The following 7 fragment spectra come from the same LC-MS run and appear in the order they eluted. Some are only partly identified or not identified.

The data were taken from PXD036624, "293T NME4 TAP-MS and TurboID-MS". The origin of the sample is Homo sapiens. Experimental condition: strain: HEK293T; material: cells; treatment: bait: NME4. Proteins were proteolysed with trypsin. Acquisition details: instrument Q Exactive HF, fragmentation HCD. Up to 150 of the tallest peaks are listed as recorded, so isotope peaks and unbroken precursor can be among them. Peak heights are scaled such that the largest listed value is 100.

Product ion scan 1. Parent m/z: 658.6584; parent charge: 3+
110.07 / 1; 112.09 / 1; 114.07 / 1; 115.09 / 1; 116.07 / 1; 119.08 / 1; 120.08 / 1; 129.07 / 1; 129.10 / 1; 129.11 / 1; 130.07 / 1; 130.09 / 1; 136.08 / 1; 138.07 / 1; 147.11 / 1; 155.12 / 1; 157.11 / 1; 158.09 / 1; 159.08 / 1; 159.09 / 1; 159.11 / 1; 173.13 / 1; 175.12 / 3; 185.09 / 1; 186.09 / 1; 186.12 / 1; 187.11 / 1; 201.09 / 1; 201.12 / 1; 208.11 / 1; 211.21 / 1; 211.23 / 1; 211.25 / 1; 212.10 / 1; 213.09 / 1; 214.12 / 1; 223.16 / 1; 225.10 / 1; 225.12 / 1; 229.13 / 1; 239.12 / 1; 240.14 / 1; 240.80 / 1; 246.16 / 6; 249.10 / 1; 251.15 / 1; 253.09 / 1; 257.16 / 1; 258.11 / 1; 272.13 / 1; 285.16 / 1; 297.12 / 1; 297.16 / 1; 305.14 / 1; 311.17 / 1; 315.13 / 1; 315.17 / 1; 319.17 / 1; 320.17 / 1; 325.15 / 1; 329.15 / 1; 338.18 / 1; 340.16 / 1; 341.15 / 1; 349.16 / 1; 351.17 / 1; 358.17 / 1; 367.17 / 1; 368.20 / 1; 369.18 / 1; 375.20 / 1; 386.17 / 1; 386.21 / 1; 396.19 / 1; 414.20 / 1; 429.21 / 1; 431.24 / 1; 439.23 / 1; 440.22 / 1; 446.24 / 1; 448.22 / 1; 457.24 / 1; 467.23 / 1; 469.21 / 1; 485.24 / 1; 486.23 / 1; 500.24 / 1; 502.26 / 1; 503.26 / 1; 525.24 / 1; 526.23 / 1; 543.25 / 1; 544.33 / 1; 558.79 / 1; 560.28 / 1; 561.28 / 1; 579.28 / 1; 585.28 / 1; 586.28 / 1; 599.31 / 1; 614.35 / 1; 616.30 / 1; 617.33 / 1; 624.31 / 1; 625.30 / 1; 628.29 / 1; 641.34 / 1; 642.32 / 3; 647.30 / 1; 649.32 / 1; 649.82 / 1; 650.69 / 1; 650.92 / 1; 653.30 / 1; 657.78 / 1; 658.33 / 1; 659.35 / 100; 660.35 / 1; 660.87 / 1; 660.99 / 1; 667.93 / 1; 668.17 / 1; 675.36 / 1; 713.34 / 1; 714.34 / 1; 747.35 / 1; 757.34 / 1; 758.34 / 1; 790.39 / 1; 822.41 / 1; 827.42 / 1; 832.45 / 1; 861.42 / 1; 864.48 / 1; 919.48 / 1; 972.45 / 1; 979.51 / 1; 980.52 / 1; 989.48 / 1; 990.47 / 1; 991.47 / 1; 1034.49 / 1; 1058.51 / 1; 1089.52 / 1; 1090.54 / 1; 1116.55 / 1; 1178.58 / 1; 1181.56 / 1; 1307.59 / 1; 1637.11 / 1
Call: [Delta:H(2)C(2)]-SKEEQEKVEADMIQQR
Assignment confidence: 0.40
Other candidates: another sequence or form (confidence 0.60)
Ions assigned: 112.09 is immonium R-17 | 129.11 is immonium R | 157.11 is y1-18 | 158.09 is y1-17 | 175.12 is y1 | 225.12 is b2-17 | 338.18 is y5^2 | 431.24 is y3 | 544.33 is y4 | 628.29 is b5 | 675.36 is y5 | 757.34 is b6 | 758.34 is b6 M+1 | 790.39 is y6 | 861.42 is y7 | 990.47 is y8 | 991.47 is y8 M+1

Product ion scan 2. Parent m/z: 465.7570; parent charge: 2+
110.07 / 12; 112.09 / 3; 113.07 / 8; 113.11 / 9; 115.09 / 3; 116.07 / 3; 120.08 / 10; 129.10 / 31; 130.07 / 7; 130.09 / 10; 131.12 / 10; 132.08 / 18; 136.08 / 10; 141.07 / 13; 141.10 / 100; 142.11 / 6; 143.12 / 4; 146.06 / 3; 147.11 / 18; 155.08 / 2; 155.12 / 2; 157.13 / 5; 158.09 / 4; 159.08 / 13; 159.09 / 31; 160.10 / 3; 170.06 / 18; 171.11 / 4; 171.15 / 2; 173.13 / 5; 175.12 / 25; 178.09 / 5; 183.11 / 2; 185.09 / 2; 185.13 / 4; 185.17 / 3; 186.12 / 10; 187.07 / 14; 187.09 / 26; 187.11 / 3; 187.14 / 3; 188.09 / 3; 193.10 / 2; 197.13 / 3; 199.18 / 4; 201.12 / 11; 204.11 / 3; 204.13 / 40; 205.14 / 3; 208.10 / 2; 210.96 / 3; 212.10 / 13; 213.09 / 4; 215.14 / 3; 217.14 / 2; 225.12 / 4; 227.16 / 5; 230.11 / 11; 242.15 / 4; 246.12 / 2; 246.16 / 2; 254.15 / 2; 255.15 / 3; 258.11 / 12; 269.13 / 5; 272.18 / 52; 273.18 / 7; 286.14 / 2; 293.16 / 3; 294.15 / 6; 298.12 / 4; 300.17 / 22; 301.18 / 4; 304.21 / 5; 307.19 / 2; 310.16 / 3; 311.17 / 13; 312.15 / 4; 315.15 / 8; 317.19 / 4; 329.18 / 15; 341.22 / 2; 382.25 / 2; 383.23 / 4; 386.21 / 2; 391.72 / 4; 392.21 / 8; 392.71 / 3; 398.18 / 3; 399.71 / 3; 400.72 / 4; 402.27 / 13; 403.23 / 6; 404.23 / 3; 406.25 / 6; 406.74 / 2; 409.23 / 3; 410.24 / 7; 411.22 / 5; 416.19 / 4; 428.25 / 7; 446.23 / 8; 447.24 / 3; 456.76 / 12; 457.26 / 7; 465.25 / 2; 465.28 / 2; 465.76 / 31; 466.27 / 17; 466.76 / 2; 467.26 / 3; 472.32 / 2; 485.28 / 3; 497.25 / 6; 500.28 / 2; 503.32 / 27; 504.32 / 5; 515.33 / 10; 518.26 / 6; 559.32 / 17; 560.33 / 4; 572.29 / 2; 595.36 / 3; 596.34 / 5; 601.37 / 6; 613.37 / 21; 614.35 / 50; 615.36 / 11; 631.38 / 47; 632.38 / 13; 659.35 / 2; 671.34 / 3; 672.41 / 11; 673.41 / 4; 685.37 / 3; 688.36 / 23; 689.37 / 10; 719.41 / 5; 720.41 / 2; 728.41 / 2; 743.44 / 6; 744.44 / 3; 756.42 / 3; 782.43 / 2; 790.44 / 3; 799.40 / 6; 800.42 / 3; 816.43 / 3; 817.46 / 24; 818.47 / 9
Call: [Delta:H(2)C(2)]-GGAGFPTGLK
Assignment confidence: 0.30
Other candidates: another sequence or form (confidence 0.70)
Ions assigned: 113.07 is a2 | 120.08 is immonium F | 129.10 is y1-18 | 130.09 is y1-17 | 141.07 is b2 | 147.11 is y1 | 212.10 is b3 | 269.13 is b4 | 398.18 is b5-18 | 416.19 is b5 | 515.33 is y5 | 719.41 is y7 | 790.44 is y8

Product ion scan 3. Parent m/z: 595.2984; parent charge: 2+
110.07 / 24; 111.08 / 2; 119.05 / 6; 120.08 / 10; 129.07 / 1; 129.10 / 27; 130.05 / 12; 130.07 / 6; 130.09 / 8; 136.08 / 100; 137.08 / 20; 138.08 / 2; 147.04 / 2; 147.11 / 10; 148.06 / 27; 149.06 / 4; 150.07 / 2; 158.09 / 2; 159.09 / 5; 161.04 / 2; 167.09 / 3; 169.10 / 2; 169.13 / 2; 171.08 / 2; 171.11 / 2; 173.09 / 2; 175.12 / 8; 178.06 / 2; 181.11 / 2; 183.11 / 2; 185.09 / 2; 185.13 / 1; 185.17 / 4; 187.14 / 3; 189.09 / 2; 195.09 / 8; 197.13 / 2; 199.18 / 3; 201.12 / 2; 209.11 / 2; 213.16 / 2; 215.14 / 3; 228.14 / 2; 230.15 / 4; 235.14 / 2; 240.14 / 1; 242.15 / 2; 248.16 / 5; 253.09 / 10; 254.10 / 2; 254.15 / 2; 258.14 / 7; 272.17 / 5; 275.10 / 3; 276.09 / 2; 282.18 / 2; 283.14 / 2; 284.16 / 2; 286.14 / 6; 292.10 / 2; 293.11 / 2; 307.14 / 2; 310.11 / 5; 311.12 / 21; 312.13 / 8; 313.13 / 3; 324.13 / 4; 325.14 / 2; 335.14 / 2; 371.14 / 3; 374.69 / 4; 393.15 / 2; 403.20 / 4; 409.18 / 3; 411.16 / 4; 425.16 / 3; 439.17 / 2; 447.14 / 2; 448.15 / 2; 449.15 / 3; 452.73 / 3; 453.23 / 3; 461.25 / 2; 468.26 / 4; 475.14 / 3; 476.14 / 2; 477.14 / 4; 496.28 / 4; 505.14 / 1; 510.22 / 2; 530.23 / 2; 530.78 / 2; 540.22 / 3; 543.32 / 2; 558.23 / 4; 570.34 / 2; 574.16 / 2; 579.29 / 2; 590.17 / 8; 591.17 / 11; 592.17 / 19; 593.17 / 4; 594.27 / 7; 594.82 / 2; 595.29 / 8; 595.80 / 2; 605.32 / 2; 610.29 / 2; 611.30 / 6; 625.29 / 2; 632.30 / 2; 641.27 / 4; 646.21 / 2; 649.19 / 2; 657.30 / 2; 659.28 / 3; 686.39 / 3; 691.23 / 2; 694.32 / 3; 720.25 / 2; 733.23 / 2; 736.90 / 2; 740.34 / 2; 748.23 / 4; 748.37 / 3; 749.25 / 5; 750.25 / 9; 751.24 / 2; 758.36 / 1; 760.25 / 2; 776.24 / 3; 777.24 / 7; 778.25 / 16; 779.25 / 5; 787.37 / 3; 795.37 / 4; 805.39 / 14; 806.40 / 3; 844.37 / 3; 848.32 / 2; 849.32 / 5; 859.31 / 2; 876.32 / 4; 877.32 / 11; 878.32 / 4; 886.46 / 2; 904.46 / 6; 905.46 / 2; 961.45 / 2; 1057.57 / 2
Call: not identified

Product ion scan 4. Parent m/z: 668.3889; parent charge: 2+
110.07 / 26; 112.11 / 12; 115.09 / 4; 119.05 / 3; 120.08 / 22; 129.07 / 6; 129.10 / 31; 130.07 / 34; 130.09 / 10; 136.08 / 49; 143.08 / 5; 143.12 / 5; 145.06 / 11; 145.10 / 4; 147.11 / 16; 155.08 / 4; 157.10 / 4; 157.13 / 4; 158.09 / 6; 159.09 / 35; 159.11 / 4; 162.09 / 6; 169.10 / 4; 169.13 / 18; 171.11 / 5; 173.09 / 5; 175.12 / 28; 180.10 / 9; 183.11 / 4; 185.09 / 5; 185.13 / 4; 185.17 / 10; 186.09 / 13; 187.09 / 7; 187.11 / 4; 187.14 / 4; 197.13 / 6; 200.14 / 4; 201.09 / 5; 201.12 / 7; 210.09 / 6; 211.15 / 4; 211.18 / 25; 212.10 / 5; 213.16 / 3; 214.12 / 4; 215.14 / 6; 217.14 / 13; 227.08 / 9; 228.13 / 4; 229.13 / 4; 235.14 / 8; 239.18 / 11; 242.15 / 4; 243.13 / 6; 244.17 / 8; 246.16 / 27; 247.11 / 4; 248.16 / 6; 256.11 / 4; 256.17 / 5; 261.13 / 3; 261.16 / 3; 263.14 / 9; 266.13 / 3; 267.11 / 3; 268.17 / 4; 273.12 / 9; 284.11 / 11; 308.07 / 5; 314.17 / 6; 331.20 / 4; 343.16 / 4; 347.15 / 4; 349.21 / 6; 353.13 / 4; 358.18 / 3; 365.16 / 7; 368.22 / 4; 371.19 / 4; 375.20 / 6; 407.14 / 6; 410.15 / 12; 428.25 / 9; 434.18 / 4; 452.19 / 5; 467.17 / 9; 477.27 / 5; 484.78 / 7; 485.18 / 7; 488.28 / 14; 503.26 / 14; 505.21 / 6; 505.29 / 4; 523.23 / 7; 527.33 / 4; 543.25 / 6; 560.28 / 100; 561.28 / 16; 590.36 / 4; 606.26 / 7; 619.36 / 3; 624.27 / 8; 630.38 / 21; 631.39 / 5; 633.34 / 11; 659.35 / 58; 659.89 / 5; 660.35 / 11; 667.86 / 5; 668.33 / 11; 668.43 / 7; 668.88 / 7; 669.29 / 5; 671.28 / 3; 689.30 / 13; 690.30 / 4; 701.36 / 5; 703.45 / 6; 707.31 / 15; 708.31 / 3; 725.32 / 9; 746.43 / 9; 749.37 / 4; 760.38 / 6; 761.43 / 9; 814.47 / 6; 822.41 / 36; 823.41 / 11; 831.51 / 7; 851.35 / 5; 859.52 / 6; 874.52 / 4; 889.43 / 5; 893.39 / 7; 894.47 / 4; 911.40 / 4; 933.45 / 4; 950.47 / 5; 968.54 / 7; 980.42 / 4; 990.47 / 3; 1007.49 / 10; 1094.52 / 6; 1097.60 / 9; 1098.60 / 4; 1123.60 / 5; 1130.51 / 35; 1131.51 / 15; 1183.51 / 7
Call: [Delta:H(2)C(2)]-VLEHQLLQTTK
Assignment confidence: 0.65
Other candidates: another sequence or form (confidence 0.35)
Ions assigned: 110.07 is immonium H | 129.10 is y1-18 | 130.09 is y1-17 | 147.11 is y1 | 211.18 is a2 | 239.18 is b2 | 248.16 is y2 | 331.20 is y3-18 | 349.21 is y3 | 368.22 is b3 | 477.27 is y4 | 484.78 is y8^2 | 590.36 is y5 | 633.34 is b5 | 703.45 is y6 | 746.43 is b6 | 814.47 is y7-17 | 831.51 is y7 | 859.52 is b7 | 968.54 is y8 | 1097.60 is y9 | 1098.60 is y9 M+1

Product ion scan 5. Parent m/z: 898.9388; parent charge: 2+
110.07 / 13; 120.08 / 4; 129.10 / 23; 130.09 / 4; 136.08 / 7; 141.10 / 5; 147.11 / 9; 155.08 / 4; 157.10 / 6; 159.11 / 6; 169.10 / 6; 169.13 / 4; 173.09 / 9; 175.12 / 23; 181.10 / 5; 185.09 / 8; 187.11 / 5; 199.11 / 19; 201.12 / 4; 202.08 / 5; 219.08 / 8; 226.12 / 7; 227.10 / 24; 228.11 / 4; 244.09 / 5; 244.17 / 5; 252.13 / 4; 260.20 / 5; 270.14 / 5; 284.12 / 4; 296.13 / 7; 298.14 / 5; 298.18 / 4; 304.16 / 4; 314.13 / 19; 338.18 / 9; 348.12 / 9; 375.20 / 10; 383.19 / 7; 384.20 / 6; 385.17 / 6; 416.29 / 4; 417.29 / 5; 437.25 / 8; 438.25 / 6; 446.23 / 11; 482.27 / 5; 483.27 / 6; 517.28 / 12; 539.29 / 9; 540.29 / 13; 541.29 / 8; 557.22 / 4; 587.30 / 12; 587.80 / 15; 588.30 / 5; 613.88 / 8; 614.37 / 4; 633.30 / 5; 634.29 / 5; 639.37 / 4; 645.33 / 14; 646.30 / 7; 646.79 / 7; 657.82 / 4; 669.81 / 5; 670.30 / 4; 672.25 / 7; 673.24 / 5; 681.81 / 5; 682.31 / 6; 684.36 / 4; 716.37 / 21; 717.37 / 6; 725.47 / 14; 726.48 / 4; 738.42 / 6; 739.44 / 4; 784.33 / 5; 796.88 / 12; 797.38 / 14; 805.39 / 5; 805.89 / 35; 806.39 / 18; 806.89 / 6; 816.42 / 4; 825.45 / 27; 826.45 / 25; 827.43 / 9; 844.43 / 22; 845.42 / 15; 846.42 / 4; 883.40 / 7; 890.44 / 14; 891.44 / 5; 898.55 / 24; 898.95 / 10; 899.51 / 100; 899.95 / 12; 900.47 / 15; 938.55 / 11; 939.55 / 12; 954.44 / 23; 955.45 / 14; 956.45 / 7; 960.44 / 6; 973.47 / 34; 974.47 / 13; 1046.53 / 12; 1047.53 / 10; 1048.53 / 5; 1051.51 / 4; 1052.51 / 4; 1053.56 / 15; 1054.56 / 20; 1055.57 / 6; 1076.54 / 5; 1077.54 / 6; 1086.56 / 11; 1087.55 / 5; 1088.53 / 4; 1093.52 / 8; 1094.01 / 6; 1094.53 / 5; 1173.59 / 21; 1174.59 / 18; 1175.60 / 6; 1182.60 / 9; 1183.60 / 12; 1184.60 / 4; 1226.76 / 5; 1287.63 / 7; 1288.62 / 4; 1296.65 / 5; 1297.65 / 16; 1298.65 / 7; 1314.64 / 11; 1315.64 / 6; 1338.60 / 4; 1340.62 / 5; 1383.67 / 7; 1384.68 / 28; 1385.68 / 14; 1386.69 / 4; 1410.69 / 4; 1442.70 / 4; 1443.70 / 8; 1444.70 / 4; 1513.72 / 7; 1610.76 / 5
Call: VSPESNEDISTTVVYR at M+1
Assignment confidence: 0.55
Other candidates: VSPESN[Deamidated]EDISTTVVYR (confidence 0.30); another sequence or form (confidence 0.15)
Either deamidation, or the instrument picked a heavier isotope.
Ions assigned (best match): 136.08 is immonium Y | 159.11 is a2 | 169.10 is b2-18 | 175.12 is y1 | 187.11 is b2 | 338.18 is y2 | 437.25 is y3 | 738.42 is y6 | 796.88 is y14-17^2 | 797.38 is y14-17^2 M+1 | 805.39 is y14^2 | 805.89 is y14^2 M+1 | 806.39 is y14^2 M+2 | 806.89 is y14^2 M+3 | 825.45 is y7 | 826.45 is y7 M+1 | 938.55 is y8 | 939.55 is y8 M+1 | 1053.56 is y9 | 1054.56 is y9 M+1 | 1055.57 is y9 M+2 | 1182.60 is y10 | 1183.60 is y10 M+1 | 1184.60 is y10 M+2 | 1296.65 is y11 | 1297.65 is y11 M+1 | 1298.65 is y11 M+2 | 1383.67 is y12 | 1384.68 is y12 M+1 | 1385.68 is y12 M+2 | 1386.69 is y12 M+3

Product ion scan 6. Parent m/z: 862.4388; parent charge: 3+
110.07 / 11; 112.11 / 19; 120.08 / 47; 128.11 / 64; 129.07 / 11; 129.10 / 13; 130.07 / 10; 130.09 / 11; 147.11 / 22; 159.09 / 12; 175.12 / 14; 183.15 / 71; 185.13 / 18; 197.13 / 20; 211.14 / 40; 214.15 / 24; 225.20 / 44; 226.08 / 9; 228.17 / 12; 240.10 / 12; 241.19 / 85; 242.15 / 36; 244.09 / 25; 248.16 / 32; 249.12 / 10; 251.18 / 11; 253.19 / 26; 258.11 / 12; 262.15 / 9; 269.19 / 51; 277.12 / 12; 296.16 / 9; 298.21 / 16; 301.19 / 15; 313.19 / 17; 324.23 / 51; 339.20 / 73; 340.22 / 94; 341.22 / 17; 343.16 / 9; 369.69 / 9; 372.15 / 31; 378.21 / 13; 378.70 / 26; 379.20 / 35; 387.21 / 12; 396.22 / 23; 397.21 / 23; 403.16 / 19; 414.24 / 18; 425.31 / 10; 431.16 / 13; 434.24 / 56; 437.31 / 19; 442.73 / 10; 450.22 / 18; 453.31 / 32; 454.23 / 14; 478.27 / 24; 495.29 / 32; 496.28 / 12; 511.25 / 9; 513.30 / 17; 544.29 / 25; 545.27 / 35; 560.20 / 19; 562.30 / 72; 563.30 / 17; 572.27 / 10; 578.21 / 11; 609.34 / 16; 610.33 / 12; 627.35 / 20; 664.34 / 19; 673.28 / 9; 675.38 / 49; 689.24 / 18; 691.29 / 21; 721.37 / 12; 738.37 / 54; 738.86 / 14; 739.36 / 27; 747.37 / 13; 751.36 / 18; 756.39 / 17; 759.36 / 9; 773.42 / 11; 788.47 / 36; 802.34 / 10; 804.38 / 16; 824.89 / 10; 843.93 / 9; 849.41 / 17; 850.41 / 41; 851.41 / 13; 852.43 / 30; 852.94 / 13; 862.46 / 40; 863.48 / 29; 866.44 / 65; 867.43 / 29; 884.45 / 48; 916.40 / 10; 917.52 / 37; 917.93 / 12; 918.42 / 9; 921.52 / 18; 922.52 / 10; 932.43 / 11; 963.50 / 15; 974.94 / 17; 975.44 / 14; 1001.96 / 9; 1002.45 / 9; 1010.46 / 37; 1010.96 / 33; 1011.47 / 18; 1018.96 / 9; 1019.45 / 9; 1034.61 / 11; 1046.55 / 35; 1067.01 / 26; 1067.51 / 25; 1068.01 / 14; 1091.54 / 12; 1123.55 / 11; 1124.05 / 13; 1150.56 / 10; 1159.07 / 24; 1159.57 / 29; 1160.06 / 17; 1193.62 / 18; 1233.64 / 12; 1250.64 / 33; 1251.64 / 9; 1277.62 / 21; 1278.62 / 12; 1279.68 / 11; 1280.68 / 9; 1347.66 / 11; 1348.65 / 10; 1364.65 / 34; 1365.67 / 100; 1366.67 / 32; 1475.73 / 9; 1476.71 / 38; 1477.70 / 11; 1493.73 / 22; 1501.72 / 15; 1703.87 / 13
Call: [Acetyl]-LIALLANGEFHSGEQLGETLGMSR
Assignment confidence: 0.65
Other candidates: another sequence or form (confidence 0.35)
Ions assigned: 110.07 is immonium H | 120.08 is immonium F | 128.11 is a1 | 175.12 is y1 | 241.19 is a2 | 251.18 is b2-18 | 262.15 is y2 | 269.19 is b2 | 298.21 is internal IAL | 340.22 is b3 | 341.22 is b3 M+1 | 372.15 is internal ANGE | 425.31 is a4 | 450.22 is y4 | 453.31 is b4 | 664.34 is y6 | 739.36 is b14-17^2 | 751.36 is y14^2 | 824.89 is y15^2 | 850.41 is y8 | 851.41 is y8 M+1 | 917.93 is y17^2 | 963.50 is y9 | 974.94 is y18^2 | 975.44 is y18^2 M+1 | 1001.96 is y19-17^2 | 1002.45 is y19-17^2 M+1 | 1010.46 is y19^2 | 1010.96 is y19^2 M+1 | 1011.47 is y19^2 M+2 | 1067.01 is y20^2 | 1067.51 is y20^2 M+1 | 1068.01 is y20^2 M+2 | 1091.54 is y10 | 1123.55 is y21^2 | 1124.05 is y21^2 M+1 | 1150.56 is y22-17^2 | 1159.07 is y22^2 | 1159.57 is y22^2 M+1 | 1160.06 is y22^2 M+2 | 1277.62 is y12 | 1278.62 is y12 M+1 | 1364.65 is y13 | 1501.72 is y14

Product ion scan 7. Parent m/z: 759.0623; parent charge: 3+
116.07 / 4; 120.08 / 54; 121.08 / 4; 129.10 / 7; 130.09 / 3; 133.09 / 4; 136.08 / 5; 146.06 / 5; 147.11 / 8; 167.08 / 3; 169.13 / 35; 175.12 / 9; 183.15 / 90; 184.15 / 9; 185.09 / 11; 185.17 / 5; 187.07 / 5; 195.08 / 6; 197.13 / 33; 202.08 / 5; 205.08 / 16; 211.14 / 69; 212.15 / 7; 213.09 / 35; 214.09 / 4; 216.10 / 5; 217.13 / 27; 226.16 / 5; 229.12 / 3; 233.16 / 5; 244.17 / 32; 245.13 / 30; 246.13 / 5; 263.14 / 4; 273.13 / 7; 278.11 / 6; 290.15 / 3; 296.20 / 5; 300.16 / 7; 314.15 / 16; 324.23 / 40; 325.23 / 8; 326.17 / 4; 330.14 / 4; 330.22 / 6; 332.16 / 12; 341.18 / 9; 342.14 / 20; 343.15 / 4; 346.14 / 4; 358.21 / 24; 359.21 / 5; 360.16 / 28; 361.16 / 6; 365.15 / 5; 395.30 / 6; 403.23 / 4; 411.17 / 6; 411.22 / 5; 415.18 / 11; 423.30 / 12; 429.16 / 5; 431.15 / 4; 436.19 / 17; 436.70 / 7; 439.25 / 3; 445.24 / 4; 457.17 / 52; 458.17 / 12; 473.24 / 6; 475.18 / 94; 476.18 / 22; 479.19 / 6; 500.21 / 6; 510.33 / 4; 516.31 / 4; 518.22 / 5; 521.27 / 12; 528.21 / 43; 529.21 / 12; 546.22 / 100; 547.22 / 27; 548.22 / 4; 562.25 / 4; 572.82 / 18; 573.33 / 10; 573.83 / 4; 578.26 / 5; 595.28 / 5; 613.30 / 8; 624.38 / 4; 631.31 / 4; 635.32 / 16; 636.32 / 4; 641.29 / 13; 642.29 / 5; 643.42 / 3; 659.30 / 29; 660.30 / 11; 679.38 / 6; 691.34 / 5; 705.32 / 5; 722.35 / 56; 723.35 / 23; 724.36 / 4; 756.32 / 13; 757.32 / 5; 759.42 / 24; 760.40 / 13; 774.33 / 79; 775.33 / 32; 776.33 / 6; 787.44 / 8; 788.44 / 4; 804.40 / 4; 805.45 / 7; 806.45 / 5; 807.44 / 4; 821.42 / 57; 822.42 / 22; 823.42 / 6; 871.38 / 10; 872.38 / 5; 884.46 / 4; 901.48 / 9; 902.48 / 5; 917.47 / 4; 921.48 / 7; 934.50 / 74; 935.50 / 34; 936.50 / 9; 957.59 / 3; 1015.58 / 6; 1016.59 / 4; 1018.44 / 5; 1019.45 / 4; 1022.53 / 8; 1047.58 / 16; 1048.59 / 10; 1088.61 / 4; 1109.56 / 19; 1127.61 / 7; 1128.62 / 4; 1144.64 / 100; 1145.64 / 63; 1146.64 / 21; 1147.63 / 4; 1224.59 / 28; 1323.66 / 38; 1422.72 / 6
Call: [Delta:H(2)C(2)]-EGFDALDPFIPILVSNYNPK
Assignment confidence: 0.80
Other candidates: another sequence or form (confidence 0.20)
Ions assigned: 120.08 is immonium F | 121.08 is immonium F M+1 | 129.10 is y1-18 | 130.09 is y1-17 | 136.08 is immonium Y | 147.11 is y1 | 183.15 is internal IP-28 | 184.15 is internal IP-28 M+1 | 185.09 is a2 | 187.07 is internal DA | 195.08 is b2-18 | 202.08 is internal SN | 211.14 is internal IP | 212.15 is internal IP M+1 | 213.09 is b2 | 214.09 is b2 M+1 | 217.13 is internal PF-28 | 226.16 is y2-18 | 229.12 is internal LD | 244.17 is y2 | 245.13 is internal PF | 246.13 is internal PF M+1 | 278.11 is internal NY | 300.16 is internal DAL | 324.23 is internal IPI | 325.23 is internal IPI M+1 | 326.17 is internal LDP | 332.16 is a3 | 341.18 is y3-17 | 342.14 is b3-18 | 343.15 is b3-18 M+1 | 358.21 is y3 | 359.21 is y3 M+1 | 360.16 is b3 | 361.16 is b3 M+1 | 365.15 is internal SNY | 415.18 is internal DALD | 423.30 is internal PILV | 457.17 is b4-18 | 458.17 is b4-18 M+1 | 473.24 is internal LDPF | 475.18 is b4 | 476.18 is b4 M+1 | 479.19 is internal SNYN | 510.33 is internal PILVS | 518.22 is a5 | 521.27 is y4 | 528.21 is b5-18 | 529.21 is b5-18 M+1 | 546.22 is b5 | 547.22 is b5 M+1 | 548.22 is b5 M+2 | 572.82 is y10^2 | 573.33 is y10^2 M+1 | 573.83 is y10^2 M+2 | 624.38 is internal PILVSN | 631.31 is a6 | 635.32 is y5 | 636.32 is y5 M+1 | 641.29 is b6-18 | 642.29 is b6-18 M+1 | 659.30 is b6 | 660.30 is b6 M+1 | 705.32 is y6-17 | 722.35 is y6 | 723.35 is y6 M+1 | 724.36 is y6 M+2 | 756.32 is b7-18 | 757.32 is b7-18 M+1 | 774.33 is b7 | 775.33 is b7 M+1 | 776.33 is b7 M+2 | 821.42 is y7 | 822.42 is y7 M+1 | 823.42 is y7 M+2 | 871.38 is b8 | 872.38 is b8 M+1 | 917.47 is y8-17 | 934.50 is y8 | 935.50 is y8 M+1 | 936.50 is y8 M+2 | 1018.44 is b9 | 1019.45 is b9 M+1 | 1047.58 is y9 | 1048.59 is y9 M+1 | 1127.61 is y10-17 | 1128.62 is y10-17 M+1 | 1144.64 is y10 | 1145.64 is y10 M+1 | 1146.64 is y10 M+2 | 1323.66 is b12-18